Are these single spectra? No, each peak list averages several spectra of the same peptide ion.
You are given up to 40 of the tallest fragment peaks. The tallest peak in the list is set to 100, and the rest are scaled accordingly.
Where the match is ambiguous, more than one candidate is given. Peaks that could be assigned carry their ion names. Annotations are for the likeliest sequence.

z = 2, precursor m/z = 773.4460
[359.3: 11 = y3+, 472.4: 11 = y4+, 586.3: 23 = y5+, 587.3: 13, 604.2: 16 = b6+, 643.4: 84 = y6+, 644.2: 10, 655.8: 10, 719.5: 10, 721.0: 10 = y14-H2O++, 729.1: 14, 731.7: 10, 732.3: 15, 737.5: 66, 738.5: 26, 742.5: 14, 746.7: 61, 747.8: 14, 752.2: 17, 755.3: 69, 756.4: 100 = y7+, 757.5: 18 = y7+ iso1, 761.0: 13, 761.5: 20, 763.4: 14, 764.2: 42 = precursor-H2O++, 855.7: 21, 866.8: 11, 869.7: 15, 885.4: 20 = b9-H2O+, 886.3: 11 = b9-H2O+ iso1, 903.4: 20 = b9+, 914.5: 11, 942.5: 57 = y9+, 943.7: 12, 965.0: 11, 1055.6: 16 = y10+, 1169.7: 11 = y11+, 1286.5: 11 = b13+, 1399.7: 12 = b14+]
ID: SSTTNLSVLGNLVLK 0.99
Modifications: none
Molecular formula: C67H120N18O23
Taxon: Schizosaccharomyces pombe

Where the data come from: Species of origin: Schizosaccharomyces pombe. Fragmentation type: CID. MS2 resolution: low (0.5 m/z tolerance).